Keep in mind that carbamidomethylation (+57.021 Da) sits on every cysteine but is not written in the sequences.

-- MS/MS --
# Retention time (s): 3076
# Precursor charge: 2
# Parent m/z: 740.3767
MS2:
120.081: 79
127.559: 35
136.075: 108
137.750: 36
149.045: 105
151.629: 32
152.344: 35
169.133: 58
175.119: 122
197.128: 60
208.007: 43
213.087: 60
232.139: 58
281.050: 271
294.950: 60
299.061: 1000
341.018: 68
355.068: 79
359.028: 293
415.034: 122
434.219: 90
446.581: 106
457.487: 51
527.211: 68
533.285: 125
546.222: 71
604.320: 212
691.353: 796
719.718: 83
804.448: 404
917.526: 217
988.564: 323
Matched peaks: 175.119 [y1], 232.139 [y2], 434.219 [y4], 533.285 [y5], 604.320 [y6], 691.353 [y7], 804.448 [y8], 917.526 [y9], 988.564 [y10]
Peptide candidates:
- SSSTEALISAVMAGR | high, 99%
Mods: none
Molecular formula: C60H106N18O23S
Error: -0.7 ppm
Matched intensity: 45%
Cleavages seen: 9 of 14
From protein: Zinc finger and BTB domain-containing protein 46 (ZBTB46, Q86UZ6)
Protein's organism: Homo sapiens
Precursor neutral mass: 1478.739 Da

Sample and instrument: Species sampled: Homo sapiens. Fragmentation = HCD.